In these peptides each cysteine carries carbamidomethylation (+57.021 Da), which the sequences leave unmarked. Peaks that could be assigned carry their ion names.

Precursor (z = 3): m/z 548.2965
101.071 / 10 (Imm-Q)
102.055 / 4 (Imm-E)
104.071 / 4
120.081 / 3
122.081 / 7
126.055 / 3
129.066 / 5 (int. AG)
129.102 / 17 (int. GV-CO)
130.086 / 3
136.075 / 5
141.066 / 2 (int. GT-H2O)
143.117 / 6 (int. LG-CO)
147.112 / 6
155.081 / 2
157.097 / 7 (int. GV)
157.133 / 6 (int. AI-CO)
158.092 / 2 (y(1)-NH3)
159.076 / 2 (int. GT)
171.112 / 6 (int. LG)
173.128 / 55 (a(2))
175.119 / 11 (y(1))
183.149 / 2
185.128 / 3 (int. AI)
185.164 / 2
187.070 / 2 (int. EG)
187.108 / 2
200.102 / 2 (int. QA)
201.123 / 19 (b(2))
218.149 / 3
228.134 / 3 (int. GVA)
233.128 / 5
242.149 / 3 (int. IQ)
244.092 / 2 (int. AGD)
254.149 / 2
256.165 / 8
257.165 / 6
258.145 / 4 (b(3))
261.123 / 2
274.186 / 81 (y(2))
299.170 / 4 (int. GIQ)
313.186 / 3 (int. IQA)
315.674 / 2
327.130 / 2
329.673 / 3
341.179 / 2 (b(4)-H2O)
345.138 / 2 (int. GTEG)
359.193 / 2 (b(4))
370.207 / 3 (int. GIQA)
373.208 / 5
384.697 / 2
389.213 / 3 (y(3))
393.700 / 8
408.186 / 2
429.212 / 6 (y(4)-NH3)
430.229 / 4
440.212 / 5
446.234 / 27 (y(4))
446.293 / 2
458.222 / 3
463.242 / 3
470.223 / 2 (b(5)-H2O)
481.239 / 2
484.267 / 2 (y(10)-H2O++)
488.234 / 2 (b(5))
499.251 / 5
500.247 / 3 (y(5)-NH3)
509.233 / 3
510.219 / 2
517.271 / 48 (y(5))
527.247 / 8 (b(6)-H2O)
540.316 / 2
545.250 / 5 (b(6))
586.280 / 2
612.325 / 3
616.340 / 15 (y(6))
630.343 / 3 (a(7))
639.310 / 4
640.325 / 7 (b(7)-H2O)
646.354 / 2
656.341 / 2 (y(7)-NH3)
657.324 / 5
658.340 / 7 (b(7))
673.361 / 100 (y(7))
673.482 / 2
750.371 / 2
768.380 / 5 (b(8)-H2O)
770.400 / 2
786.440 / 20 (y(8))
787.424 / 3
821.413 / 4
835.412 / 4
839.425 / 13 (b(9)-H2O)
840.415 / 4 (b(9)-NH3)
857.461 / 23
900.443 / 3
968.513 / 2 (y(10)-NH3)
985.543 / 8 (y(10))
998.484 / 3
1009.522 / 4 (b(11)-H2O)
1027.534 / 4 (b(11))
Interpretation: SLGTEGIQAIGVAGDVR
Assignment confidence: near certain
Mods: none
Elemental formula: C69H119N21O25
Monoisotopic mass: 1641.8686 Da
Organism: Marchantia polymorpha
Neutral mass: 1641.868 Da

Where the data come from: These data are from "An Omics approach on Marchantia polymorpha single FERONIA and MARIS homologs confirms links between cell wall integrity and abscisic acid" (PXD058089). The sample was obtained from Marchantia polymorpha. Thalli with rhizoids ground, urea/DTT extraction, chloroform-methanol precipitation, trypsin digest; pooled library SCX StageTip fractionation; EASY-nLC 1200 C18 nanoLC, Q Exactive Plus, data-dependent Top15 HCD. The sample: run type: fraction series; material: thallus with rhizoids; pooled conditions: Tak-1, Tak-2, Mpfer-1, Mpmri-1; extract: strong cation exchange fractionation; fraction: SCX fraction 5. Digestion enzyme: trypsin. Instrument = Q Exactive Plus; fragmentation = HCD.